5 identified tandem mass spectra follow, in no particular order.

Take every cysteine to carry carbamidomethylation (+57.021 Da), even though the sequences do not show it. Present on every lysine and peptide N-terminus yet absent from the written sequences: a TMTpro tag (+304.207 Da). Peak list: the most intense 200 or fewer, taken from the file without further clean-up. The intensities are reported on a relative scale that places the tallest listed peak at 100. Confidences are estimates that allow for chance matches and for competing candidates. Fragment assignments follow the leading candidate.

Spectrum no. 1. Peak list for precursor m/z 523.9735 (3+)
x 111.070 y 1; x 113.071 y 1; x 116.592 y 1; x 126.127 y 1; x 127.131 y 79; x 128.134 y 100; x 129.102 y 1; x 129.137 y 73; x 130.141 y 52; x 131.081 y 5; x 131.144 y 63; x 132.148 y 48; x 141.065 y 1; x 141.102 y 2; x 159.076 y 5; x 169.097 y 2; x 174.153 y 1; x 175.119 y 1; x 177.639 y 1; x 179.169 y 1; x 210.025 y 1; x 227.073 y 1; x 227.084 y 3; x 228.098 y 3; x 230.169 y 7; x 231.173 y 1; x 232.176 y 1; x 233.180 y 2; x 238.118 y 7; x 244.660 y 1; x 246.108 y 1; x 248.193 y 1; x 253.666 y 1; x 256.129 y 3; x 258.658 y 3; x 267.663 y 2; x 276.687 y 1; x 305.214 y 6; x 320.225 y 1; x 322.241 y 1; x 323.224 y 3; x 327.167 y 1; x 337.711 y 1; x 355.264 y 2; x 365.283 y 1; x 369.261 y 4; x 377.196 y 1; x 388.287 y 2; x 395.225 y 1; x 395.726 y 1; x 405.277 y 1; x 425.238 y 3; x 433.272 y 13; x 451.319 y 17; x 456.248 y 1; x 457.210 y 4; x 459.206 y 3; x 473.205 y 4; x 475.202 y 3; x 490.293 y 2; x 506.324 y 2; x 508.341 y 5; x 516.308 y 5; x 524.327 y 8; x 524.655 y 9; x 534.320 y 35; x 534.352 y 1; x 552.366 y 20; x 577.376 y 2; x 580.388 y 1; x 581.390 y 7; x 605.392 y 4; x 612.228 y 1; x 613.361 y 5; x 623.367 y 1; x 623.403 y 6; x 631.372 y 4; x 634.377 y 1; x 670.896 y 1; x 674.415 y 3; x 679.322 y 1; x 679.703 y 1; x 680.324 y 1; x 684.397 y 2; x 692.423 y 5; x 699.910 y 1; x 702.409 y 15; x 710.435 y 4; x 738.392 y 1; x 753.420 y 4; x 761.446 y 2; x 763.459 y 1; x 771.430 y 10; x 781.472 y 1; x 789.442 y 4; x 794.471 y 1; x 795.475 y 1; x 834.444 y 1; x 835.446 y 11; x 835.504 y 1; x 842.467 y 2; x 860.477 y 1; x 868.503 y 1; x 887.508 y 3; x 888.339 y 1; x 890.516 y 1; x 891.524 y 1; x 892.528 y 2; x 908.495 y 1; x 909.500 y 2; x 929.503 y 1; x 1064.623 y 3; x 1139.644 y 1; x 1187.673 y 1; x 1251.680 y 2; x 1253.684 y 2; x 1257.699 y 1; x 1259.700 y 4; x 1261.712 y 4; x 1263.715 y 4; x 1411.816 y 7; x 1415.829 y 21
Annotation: 451.319 -> y1; 552.366 -> y2; 276.687 -> y2++; 623.403 -> y3; 710.435 -> y4; 781.472 -> y5; 868.503 -> y6; 433.272 -> b1; 534.320 -> b2; 631.372 -> b3; 702.409 -> b4; 789.442 -> b5; 860.477 -> b6; 534.352 -> y2-H2O; 605.392 -> y3-H2O; 692.423 -> y4-H2O; 763.459 -> y5-H2O; 516.308 -> b2-H2O; 613.361 -> b3-H2O; 684.397 -> b4-H2O; 771.430 -> b5-H2O; 842.467 -> b6-H2O; 929.503 -> b7-H2O; 405.277 -> a1; 506.324 -> a2; 674.415 -> a4; 761.446 -> a5; 131.081 -> AS-CO internal; 141.065 -> AS-H2O internal; 141.102 -> PA-CO internal; 159.076 -> AS internal; 169.097 -> PA internal; 228.098 -> SAS-H2O internal; 238.118 -> PAS-H2O internal; 246.108 -> SAS internal; 256.129 -> PAS internal; 327.167 -> PASA internal; 305.214 -> whole tag; 126.127 -> tag reporter; 127.131 -> tag reporter; 128.134 -> tag reporter; 129.137 -> tag reporter; 130.141 -> tag reporter; 131.144 -> tag reporter; 132.148 -> tag reporter
Interpretation: QTPASASATK, probability 99%
Modified residues: only the fixed ones | Bond coverage: 9 of 9

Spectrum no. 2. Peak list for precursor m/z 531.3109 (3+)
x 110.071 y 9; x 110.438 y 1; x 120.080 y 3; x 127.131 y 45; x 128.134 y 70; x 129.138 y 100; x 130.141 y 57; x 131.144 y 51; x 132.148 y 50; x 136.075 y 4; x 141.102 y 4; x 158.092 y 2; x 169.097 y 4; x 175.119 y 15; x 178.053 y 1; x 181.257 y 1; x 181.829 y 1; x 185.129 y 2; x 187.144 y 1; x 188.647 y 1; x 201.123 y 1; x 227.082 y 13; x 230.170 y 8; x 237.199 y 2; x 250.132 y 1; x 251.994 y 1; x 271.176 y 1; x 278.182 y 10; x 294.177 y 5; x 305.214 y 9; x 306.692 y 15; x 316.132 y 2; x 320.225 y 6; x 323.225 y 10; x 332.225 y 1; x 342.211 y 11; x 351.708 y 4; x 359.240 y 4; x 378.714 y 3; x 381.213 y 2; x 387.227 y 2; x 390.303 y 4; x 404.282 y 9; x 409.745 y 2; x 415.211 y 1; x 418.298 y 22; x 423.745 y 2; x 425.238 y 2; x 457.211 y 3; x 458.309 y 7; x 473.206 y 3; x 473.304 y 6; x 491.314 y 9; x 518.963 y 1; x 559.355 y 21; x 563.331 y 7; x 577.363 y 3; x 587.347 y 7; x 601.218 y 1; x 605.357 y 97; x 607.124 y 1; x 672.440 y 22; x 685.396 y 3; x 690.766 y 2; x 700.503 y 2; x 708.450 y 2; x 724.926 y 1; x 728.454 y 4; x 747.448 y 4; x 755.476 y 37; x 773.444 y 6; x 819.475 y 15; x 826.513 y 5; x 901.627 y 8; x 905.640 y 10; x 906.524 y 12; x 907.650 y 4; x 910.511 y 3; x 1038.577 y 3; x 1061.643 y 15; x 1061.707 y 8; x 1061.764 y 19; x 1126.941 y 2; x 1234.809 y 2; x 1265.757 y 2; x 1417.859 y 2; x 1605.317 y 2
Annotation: 175.119 -> y1; 359.240 -> y3; 458.309 -> y4; 559.355 -> y5; 672.440 -> y6; 819.475 -> y7; 404.282 -> b1; 491.314 -> b2; 605.357 -> b3; 773.444 -> b5; 158.092 -> y1-NH3; 271.176 -> y2-NH3; 342.211 -> y3-NH3; 755.476 -> y7-CH4SO; 826.513 -> y8-CH4SO; 473.304 -> b2-H2O; 587.347 -> b3-H2O; 577.363 -> a3; 141.102 -> PA-CO internal; 169.097 -> PA internal; 185.129 -> AL internal; 201.123 -> TV internal; 316.132 -> PAM(ox) internal; 305.214 -> whole tag; 127.131 -> tag reporter; 128.134 -> tag reporter; 129.138 -> tag reporter; 130.141 -> tag reporter; 131.144 -> tag reporter; 132.148 -> tag reporter
Interpretation: VSNPAM(ox)LTVALR, probability 99%
Modified residues: oxidation on M6 | Bond coverage: 9 of 11

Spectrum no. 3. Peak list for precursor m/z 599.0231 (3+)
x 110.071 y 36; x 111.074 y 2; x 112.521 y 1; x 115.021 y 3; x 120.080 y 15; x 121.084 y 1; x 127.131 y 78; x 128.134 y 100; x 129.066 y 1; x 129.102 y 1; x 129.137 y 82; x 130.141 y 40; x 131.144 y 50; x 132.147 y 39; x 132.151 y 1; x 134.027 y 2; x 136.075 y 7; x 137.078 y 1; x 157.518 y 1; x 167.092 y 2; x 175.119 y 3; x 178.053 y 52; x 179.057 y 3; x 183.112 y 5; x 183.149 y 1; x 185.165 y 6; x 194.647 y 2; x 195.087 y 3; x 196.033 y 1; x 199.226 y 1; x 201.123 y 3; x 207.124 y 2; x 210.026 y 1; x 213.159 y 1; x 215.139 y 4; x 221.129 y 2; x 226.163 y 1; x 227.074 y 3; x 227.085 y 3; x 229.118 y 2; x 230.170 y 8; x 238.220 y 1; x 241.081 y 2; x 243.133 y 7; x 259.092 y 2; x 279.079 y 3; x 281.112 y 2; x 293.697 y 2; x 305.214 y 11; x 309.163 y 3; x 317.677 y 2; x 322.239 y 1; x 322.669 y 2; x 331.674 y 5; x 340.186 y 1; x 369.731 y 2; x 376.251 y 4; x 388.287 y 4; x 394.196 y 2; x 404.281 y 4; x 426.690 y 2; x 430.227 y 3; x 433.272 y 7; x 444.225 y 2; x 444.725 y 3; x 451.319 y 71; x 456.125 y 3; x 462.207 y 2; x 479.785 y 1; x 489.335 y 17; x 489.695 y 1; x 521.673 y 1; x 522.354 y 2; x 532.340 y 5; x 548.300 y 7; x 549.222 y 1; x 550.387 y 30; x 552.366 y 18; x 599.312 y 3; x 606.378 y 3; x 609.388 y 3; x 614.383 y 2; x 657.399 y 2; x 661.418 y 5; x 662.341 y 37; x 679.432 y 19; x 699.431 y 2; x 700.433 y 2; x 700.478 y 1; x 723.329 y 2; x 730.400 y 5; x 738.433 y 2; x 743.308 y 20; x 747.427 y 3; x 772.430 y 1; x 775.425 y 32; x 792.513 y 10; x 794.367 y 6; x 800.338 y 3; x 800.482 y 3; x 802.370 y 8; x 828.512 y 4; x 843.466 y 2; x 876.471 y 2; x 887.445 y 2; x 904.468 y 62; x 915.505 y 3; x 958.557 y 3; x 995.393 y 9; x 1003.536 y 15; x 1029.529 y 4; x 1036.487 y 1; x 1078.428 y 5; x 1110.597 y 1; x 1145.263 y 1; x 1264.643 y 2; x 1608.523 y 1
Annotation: 451.319 -> y1; 226.163 -> y1++; 550.387 -> y2; 679.432 -> y3; 792.513 -> y4; 433.272 -> b1; 548.300 -> b2; 662.341 -> b3; 775.425 -> b4; 904.468 -> b5; 1003.536 -> b6; 661.418 -> y3-H2O; 887.445 -> b5-NH3; 747.427 -> a4; 876.471 -> a5; 185.165 -> VL-CO internal; 201.123 -> EV-CO internal; 213.159 -> VL internal; 215.139 -> LE-CO internal; 229.118 -> EV internal; 243.133 -> LE internal; 305.214 -> whole tag; 127.131 -> tag reporter; 128.134 -> tag reporter; 129.137 -> tag reporter; 130.141 -> tag reporter; 131.144 -> tag reporter; 132.147 -> tag reporter; 132.151 -> tag reporter
Interpretation: QDNLEVLEVK, probability 90%
Modified residues: only the fixed ones | Bond coverage: 9 of 9

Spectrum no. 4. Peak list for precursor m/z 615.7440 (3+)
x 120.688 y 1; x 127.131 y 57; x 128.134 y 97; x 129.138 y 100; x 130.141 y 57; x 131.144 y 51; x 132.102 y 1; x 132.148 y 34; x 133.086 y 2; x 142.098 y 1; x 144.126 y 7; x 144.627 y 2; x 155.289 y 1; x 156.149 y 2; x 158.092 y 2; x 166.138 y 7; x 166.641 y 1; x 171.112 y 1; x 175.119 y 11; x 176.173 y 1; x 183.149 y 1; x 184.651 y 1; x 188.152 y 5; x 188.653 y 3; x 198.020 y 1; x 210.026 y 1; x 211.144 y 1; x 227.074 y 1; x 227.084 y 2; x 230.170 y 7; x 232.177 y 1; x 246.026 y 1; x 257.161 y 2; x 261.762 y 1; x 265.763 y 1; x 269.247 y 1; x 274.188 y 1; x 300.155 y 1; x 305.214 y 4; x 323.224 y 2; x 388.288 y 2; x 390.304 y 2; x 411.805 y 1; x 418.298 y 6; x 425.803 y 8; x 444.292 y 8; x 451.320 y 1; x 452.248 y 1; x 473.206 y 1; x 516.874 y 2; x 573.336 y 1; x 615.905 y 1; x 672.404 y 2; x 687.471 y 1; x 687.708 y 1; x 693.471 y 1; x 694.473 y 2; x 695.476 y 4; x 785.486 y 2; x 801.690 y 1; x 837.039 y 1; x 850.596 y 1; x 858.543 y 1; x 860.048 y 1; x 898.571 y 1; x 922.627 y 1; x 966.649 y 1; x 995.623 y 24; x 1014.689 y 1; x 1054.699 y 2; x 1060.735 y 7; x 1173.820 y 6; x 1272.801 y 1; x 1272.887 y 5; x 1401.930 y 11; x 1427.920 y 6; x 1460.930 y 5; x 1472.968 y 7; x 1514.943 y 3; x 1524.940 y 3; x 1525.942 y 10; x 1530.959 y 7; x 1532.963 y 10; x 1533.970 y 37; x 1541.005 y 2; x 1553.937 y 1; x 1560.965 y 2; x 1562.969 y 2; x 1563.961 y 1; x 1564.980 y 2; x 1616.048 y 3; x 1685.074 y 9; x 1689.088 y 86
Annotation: 175.119 -> y1; 274.188 -> y2; 444.292 -> y4; 573.336 -> y5; 672.404 -> y6; 785.486 -> y7; 898.571 -> y8; 995.623 -> y9; 1427.920 -> y10; 418.298 -> b1; 850.596 -> b2; 425.803 -> b2++; 1060.735 -> b4; 1173.820 -> b5; 1272.887 -> b6; 1401.930 -> b7; 1472.968 -> b8; 158.092 -> y1-NH3; 257.161 -> y2-NH3; 390.304 -> a1; 300.155 -> VEA internal; 305.214 -> whole tag; 127.131 -> tag reporter; 128.134 -> tag reporter; 129.138 -> tag reporter; 130.141 -> tag reporter; 131.144 -> tag reporter; 132.148 -> tag reporter
Interpretation: LKPILVEAVVR, probability 99%
Modified residues: only the fixed ones | Bond coverage: 10 of 10

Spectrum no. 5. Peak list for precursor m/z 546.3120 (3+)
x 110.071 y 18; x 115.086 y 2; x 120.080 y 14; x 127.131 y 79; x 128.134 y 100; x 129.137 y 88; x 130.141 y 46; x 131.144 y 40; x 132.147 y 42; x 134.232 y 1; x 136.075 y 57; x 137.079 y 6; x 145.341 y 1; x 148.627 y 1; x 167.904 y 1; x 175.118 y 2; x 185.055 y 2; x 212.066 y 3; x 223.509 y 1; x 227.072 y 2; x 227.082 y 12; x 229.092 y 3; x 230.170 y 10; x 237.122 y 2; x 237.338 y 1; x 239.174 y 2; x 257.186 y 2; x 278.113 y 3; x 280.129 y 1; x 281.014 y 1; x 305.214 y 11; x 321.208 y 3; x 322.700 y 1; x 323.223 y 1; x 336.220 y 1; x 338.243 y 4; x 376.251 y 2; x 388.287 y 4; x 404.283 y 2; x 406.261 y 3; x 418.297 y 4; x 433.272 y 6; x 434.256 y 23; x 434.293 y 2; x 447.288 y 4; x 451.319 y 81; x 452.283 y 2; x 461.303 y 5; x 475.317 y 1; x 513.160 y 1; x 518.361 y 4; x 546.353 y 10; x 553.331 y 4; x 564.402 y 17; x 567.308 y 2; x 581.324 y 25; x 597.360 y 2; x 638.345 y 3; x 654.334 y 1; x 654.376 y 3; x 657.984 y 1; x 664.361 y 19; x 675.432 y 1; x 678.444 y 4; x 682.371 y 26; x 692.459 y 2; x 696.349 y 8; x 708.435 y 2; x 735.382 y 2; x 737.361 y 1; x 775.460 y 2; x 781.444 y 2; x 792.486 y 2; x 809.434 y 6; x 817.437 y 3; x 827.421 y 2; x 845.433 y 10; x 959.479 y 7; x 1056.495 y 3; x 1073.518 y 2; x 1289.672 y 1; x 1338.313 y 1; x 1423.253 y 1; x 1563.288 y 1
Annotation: 451.319 -> y1; 564.402 -> y2; 678.444 -> y3; 792.486 -> y4; 434.256 -> b1; 581.324 -> b2; 682.371 -> b3; 845.433 -> b4; 959.479 -> b5; 1073.518 -> b6; 434.293 -> y1-NH3; 775.460 -> y4-NH3; 664.361 -> b3-H2O; 827.421 -> b4-H2O; 1056.495 -> b6-NH3; 406.261 -> a1; 553.331 -> a2; 654.376 -> a3; 817.437 -> a4; 229.092 -> NN internal; 278.113 -> YN internal; 120.080 -> Imm-F; 136.075 -> Imm-Y; 305.214 -> whole tag; 127.131 -> tag reporter; 128.134 -> tag reporter; 129.137 -> tag reporter; 130.141 -> tag reporter; 131.144 -> tag reporter; 132.147 -> tag reporter; 137.079 -> Imm-Y iso1
Interpretation: EFTYNNIK, probability 99%
Modified residues: only the fixed ones | Bond coverage: 7 of 7

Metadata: Digested with trypsin. The spectra were recorded on Orbitrap Exploris 480. These are deconvoluted peaks, so an ion of higher charge, the precursor included, can appear at its 1+ m/z.